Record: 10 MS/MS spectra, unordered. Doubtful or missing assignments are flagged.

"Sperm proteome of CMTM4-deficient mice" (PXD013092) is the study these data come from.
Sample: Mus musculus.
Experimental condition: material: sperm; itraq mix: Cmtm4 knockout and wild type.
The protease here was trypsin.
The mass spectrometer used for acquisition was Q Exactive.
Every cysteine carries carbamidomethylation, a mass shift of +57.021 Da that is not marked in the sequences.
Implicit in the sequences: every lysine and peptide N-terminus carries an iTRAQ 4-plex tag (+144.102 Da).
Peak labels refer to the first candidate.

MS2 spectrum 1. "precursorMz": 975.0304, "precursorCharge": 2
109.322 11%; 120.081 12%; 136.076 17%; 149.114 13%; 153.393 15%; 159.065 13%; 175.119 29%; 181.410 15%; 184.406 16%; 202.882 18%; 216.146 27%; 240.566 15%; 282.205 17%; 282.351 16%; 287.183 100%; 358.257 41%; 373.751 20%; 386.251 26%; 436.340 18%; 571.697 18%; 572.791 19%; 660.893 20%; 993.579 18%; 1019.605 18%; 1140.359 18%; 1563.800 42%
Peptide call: unknown

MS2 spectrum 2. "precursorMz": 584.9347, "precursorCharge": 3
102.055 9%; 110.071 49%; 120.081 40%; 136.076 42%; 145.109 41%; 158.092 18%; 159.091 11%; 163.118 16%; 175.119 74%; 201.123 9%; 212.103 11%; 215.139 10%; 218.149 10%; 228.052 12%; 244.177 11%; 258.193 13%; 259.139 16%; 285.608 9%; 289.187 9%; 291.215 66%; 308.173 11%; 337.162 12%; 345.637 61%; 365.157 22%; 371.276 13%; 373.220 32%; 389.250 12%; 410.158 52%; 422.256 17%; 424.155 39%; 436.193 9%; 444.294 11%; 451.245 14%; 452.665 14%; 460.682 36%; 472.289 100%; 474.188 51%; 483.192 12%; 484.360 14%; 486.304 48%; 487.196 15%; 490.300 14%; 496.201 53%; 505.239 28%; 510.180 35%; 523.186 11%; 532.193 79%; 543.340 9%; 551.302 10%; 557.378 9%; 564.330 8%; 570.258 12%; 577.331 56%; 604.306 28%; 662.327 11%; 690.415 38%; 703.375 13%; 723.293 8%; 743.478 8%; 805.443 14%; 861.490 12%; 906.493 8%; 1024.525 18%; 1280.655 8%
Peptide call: no peptide assigned

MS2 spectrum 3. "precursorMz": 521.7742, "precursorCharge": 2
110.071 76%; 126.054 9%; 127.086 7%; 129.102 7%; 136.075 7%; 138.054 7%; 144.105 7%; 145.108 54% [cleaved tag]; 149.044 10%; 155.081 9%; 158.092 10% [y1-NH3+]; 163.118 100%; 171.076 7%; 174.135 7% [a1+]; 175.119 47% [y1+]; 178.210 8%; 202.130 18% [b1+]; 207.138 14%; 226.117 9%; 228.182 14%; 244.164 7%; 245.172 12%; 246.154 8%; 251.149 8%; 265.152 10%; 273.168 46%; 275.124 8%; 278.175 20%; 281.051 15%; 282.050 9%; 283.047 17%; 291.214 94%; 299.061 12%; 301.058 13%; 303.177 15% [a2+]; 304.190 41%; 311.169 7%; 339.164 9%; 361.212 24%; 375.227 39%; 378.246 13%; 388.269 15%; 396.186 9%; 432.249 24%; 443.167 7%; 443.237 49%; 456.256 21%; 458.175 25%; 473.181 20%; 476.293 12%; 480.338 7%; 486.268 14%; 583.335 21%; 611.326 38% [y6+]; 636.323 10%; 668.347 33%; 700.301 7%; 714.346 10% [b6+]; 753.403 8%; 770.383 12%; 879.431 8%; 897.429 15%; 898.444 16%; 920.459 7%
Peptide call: GETGPQGPR (about even, 50%)

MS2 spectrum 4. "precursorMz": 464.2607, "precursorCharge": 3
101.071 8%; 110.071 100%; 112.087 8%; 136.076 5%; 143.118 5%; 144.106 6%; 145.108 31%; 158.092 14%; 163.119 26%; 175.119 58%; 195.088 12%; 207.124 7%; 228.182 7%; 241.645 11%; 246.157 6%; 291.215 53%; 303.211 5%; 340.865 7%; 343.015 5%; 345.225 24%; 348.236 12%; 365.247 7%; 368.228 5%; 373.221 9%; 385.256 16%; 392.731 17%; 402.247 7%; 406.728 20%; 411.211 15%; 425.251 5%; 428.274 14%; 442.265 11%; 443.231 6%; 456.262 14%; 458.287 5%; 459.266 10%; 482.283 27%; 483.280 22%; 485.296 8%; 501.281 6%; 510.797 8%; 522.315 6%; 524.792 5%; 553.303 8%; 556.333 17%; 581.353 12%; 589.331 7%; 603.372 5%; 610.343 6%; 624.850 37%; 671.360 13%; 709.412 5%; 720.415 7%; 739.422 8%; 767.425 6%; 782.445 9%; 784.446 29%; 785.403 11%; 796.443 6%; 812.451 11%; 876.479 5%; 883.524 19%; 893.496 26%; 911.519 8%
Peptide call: no confident match

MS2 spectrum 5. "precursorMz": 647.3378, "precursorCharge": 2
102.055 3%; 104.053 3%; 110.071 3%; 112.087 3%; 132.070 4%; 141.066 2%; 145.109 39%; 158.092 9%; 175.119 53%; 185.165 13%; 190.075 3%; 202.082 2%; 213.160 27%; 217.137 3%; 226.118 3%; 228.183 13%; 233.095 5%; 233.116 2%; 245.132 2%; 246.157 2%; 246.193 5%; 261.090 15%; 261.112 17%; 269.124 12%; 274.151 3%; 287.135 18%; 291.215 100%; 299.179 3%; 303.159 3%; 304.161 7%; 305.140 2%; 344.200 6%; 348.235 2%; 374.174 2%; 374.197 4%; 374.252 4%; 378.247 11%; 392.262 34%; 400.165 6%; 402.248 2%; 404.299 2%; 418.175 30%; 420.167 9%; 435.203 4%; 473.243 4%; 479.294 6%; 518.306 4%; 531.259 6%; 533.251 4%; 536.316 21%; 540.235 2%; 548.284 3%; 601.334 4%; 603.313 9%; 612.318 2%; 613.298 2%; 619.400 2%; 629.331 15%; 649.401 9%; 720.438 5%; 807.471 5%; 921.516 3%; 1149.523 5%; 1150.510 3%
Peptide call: no reliable match

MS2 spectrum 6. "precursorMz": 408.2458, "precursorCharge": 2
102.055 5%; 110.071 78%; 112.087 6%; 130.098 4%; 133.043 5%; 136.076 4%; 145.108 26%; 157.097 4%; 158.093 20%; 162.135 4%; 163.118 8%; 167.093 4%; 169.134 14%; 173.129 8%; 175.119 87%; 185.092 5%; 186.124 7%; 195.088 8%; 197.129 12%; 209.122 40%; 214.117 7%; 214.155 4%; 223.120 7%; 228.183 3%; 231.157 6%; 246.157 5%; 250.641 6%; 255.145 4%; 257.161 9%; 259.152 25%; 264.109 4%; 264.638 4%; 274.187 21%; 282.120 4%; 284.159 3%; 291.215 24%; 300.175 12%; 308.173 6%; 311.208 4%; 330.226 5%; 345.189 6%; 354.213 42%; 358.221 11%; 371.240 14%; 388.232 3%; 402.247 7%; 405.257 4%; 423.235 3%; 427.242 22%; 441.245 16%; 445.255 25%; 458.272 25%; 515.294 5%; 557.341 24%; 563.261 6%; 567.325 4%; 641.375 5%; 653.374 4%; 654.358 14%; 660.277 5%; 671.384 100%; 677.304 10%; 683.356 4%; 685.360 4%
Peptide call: none found

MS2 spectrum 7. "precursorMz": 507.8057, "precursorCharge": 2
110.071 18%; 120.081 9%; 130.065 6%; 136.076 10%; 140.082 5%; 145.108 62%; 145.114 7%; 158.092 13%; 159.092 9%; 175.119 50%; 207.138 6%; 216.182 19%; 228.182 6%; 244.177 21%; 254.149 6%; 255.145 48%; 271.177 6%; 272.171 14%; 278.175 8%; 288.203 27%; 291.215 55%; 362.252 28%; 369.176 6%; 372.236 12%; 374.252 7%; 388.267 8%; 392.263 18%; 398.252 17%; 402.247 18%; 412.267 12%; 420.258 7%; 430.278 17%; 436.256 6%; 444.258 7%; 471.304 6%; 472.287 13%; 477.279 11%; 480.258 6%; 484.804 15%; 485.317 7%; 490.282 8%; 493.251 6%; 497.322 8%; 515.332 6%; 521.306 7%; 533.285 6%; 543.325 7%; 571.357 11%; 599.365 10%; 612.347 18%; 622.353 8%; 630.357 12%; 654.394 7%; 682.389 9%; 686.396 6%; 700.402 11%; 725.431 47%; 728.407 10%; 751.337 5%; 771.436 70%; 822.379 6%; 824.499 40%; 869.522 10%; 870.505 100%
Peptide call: no peptide assigned

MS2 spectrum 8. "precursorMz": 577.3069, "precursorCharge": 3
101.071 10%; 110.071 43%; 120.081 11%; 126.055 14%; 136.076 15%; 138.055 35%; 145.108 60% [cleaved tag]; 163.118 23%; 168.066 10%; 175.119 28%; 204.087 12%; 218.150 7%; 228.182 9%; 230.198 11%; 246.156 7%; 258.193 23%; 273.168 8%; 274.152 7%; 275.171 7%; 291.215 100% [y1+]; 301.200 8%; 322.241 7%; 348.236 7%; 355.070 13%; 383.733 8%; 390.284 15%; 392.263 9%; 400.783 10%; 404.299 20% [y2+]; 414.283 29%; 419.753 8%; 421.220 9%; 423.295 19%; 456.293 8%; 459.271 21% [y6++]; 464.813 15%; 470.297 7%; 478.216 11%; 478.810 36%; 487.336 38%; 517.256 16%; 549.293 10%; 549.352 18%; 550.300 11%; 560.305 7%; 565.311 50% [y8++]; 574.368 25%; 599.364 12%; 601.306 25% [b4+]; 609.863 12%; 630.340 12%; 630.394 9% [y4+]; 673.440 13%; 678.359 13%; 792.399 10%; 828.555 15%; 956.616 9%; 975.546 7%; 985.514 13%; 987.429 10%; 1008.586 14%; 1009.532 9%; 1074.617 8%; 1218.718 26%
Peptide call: NNLDPDRMPEIK (more likely than not, 65%)

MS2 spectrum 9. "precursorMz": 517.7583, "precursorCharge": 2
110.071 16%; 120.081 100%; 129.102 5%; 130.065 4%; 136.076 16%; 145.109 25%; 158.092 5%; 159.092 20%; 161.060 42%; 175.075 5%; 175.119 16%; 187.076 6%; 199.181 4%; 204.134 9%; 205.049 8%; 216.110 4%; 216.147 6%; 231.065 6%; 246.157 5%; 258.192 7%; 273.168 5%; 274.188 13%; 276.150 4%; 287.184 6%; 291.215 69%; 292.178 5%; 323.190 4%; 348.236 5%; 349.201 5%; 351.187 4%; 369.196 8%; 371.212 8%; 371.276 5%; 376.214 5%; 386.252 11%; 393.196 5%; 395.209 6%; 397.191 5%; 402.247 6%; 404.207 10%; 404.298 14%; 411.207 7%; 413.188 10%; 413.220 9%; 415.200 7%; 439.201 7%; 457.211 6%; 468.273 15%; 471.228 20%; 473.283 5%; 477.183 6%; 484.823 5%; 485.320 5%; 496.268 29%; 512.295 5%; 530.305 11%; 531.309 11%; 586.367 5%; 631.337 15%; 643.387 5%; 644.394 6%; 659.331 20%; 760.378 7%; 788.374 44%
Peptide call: unassigned

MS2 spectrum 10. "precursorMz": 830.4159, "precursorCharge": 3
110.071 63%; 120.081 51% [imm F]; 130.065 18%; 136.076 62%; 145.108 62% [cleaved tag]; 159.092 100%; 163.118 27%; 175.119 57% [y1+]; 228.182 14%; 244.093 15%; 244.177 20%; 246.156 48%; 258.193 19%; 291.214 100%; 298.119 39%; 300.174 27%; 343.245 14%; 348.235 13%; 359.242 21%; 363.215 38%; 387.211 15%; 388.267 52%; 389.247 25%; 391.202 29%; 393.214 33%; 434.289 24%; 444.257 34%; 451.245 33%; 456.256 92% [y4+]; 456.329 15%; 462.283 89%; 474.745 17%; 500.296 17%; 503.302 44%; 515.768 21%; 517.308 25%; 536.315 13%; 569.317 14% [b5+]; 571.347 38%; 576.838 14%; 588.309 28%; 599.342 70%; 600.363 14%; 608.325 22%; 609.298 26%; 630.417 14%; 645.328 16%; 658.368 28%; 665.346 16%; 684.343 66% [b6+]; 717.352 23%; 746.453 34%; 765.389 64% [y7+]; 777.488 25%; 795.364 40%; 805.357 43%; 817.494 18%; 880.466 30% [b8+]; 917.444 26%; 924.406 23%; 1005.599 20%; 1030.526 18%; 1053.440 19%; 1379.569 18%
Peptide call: GAPAQDPVFTALAPEDPPDPSPR (highly likely, 85%)
Explained intensity: 20%
Cleavages seen: 6 of 22
Residues whose order the peaks leave open: G1-Q5, P7-V8, F9-D16, P17-D19, P20-P22